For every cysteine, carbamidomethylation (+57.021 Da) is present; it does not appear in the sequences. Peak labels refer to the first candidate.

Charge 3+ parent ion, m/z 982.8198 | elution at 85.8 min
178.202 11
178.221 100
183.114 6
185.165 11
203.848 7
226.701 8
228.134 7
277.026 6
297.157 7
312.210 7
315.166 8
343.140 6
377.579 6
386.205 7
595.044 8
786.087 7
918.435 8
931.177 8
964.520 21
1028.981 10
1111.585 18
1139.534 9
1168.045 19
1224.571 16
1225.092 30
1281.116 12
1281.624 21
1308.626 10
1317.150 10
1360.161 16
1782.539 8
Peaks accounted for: b2 228.134, b3-H2O 297.157, b3 315.166, b4 386.205, b15^2+ 918.435, y7 964.520, y15^2+ 1028.981, y8 1111.585, y17^2+ 1168.045, y18^2+ 1224.571, y19^2+ 1281.116, y19^2+ 13C 1281.624, y21^2+ 1360.161
Assignment: LNSAIIYDRDFSYNYFGFK[GG]TLER
How sure: 90%
Modified residues: a diglycine remnant of ubiquitin on K19
Formula: C136H196N34O40
Monoisotopic mass: 2945.4348 Da
Precursor error: +0.9 ppm
Explained intensity: 40%
Bonds covered: 8 of 22
Source protein: Ribonucleoside-diphosphate reductase large subunit (RRM1, P23921)
Residues whose order the peaks leave open: L1-N2, Y7-D8, R9-Y15, G17-R23

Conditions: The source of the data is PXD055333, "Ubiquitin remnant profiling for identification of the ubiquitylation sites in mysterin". The sample was obtained from Homo sapiens. Recorded for this sample: strain: HEK293T; material: cells; genotype: mysterin ATPase mutant (K2426A/K2775A) overexpression; extract: K-ε-GG ubiquitin remnant peptide enrichment. Digestion was done with trypsin. Precursors were fragmented using HCD; instrument: Orbitrap Fusion Lumos.